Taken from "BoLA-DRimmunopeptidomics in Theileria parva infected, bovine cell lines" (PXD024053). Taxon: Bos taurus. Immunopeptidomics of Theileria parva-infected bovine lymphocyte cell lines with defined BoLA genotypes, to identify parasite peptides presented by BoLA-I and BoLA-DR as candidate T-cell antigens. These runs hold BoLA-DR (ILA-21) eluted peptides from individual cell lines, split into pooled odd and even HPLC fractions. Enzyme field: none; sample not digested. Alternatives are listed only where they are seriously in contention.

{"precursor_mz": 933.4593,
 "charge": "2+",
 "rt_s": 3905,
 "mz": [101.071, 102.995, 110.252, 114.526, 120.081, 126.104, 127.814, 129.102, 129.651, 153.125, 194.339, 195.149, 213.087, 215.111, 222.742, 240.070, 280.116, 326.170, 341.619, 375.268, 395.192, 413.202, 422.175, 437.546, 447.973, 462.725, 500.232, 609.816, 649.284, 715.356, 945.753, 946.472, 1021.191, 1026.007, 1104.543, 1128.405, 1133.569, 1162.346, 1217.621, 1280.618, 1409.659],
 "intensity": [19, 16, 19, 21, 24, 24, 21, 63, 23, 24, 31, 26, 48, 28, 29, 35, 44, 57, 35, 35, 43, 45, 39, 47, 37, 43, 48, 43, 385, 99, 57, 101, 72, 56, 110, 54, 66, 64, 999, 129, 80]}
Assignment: ISQQEFGRTGLPDLSSM 90%
Calculated monoisotopic mass: 1864.8989 Da; Matched intensity: 68%; Bond coverage: 7 of 16; From protein: 26S proteasome non-ATPase regulatory subunit 4 (PSMD4, Q58DA0); Species: Bos taurus; Order taken from the database: I1-Q4, G7-R8, T9-G10, P12-D13, L14-M17
Labelled peaks: [(649.284, "y6+"), (1133.569, "y11+"), (1280.618, "y12+"), (1409.659, "y13+"), (946.472, "b8+"), (1104.543, "b10+"), (1217.621, "b11+"), (715.356, "b13++"), (213.087, "internal PD"), (326.170, "internal LPD"), (413.202, "internal PDLS"), (500.232, "internal PDLSS"), (101.071, "imm(Q)"), (120.081, "imm(F)")]